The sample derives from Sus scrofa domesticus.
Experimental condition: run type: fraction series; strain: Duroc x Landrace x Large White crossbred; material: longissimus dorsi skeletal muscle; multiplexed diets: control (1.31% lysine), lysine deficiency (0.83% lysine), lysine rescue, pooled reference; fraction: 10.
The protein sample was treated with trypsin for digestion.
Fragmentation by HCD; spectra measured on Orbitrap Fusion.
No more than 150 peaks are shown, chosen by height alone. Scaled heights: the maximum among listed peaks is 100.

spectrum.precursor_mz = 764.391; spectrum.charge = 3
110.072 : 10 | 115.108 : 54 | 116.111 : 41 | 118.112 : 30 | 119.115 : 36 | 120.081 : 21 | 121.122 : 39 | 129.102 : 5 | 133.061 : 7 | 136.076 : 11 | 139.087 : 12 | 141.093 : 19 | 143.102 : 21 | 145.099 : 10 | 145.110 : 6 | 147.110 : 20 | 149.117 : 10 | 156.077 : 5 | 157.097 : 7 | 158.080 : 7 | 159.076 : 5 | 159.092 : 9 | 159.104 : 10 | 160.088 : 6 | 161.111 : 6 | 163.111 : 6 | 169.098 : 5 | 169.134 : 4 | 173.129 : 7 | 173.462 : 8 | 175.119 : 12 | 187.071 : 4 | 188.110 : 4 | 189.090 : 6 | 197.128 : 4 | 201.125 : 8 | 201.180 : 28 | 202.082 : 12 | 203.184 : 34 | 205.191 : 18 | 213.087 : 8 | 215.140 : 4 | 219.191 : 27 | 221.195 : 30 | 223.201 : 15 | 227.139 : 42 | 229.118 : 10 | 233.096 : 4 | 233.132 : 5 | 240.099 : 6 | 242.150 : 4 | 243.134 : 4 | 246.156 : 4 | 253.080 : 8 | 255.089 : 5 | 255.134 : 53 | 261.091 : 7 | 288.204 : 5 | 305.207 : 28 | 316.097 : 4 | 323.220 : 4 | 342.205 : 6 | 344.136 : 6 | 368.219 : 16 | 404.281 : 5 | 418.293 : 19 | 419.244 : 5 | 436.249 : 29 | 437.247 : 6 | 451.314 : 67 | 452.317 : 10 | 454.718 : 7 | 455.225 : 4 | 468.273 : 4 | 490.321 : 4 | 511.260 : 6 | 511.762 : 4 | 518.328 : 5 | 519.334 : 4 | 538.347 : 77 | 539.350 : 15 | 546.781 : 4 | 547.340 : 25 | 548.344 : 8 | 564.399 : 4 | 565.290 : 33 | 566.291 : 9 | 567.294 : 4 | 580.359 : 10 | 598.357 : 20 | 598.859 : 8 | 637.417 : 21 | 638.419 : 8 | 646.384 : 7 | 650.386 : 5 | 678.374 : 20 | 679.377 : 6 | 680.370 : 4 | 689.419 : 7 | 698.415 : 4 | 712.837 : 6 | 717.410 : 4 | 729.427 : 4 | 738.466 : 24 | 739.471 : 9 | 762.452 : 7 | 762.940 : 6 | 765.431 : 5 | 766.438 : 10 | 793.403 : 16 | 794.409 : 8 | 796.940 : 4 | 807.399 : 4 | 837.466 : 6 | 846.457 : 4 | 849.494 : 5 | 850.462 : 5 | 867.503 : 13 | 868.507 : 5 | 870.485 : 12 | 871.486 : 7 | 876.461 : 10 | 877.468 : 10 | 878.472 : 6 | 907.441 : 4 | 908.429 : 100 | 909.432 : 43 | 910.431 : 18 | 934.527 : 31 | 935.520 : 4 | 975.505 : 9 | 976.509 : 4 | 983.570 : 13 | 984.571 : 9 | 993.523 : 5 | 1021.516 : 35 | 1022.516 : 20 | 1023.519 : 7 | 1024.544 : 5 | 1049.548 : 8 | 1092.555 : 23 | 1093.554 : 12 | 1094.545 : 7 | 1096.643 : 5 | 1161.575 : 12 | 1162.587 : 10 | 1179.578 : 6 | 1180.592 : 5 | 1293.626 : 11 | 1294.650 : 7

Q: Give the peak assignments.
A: {"115.108": "reporter", "116.111": "reporter", "118.112": "reporter", "119.115": "reporter", "121.122": "reporter", "436.249": "b1", "451.314": "y1", "452.317": "y1 M+1", "538.347": "y2", "539.350": "y2 M+1", "565.290": "b2", "566.291": "b2 M+1", "567.294": "b2 M+2", "637.417": "y3", "638.419": "y3 M+1", "650.386": "a3", "678.374": "b3", "679.377": "b3 M+1", "738.466": "y4", "739.471": "y4 M+1", "793.403": "b4", "794.409": "b4 M+1", "807.399": "y12²⁺", "849.494": "y5-H2O", "850.462": "y5-NH3", "867.503": "y5", "868.507": "y5 M+1", "908.429": "b5", "909.432": "b5 M+1", "910.431": "b5 M+2", "993.523": "a6", "1021.516": "b6", "1022.516": "b6 M+1", "1023.519": "b6 M+2", "1092.555": "b7", "1093.554": "b7 M+1", "1161.575": "b8-H2O", "1162.587": "b8-H2O M+1", "1179.578": "b8", "1180.592": "b8 M+1", "1293.626": "b9"}

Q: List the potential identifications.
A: (itraq8)-MEIDDLASNMETVSK(itraq8)
ID confidence: 99%

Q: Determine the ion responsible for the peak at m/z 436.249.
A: At m/z 436.249: b1, corresponding to the first residue (M), charge 1+.

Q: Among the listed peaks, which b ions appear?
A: b1, b2, b3, b4, b5, b6, b7, b8 and b9.

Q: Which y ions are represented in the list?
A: y1, y2, y3, y4, y5 and y12.

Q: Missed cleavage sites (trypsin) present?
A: The peptide contains none.